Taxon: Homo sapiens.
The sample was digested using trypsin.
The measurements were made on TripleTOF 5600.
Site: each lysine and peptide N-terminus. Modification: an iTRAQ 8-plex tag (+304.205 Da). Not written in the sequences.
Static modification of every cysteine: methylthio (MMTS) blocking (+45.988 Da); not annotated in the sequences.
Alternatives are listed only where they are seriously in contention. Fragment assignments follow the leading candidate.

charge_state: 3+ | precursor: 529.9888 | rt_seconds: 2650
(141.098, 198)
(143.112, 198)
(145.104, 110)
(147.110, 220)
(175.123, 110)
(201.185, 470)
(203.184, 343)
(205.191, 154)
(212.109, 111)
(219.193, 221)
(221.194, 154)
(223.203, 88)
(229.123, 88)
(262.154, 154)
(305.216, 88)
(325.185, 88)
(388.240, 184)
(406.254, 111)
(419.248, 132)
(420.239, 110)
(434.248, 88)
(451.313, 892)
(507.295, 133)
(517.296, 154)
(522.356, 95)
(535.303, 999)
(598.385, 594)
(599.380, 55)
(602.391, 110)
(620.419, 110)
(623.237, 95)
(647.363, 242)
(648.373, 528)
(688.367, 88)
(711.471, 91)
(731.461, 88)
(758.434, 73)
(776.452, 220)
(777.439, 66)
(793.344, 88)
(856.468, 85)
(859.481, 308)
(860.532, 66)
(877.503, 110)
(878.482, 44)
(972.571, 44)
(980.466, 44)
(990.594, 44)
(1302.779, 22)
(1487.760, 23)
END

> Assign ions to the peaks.
451.31 y1 +K, 598.39 y2 +F, 711.47 y3 +L, 406.25 b1 +T, 535.30 b2 +E, 776.45 b4 +IQ, 877.50 b5 +T, 990.59 b6 +L, 517.30 b2-H2O, 758.43 b4-H2O, 859.48 b5-H2O, 972.57 b6-H2O, 305.22 tag ion

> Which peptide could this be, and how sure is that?
TEIQTLFK
ID confidence: confident, 99%
Other contenders: n/a

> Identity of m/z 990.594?
The peak at m/z 990.594 belongs to b6, i.e. the first 6 residues (TEIQTL), charge 1+.

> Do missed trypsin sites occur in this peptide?
Count: 0.

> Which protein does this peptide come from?
ADP-ribosylation factor GTPase-activating protein 2 (ARFGAP2, Q8N6H7), residues 8 to 15.

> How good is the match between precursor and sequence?
Calculated m/z: 529.9904; error: -3.0 ppm.